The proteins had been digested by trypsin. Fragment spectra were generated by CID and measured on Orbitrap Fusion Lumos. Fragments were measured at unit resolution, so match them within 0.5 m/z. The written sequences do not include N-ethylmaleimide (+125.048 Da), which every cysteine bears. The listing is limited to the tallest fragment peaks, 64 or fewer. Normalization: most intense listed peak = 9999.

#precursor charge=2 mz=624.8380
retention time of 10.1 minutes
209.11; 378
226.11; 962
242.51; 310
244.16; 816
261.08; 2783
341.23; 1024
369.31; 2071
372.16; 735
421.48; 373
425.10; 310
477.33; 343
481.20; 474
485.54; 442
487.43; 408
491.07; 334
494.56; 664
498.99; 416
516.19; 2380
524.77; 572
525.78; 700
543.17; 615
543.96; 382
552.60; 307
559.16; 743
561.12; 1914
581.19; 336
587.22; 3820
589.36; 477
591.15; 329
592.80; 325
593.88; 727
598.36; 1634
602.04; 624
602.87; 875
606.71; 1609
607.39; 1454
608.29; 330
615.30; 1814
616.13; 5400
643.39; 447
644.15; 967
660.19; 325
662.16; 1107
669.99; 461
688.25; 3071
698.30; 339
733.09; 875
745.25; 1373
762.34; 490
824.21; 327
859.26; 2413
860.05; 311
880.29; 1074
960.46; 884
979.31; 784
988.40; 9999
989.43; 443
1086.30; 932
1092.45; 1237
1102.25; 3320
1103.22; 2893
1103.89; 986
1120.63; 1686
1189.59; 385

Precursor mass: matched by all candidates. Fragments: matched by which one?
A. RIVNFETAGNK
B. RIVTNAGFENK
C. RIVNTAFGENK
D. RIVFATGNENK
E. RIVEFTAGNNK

D, RIVFATGNENK.

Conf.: near certain, 99%
Fragment matches: b9 988.40 | prec-H2O++ 616.13 | b5 587.22 | b10 1102.25 | b6 688.25 | b10 isotope 1103.22 | y2 261.08 | b8 859.26 | b4 516.19 | b3 369.31 | y5 561.12 | b7 745.25 | y10 1092.45 | y6 662.16 | y8 880.29 | a3 341.23 | y6-H2O 644.15 | y7 733.09 | y9 979.31 | y5-H2O 543.17 | b9 isotope 989.43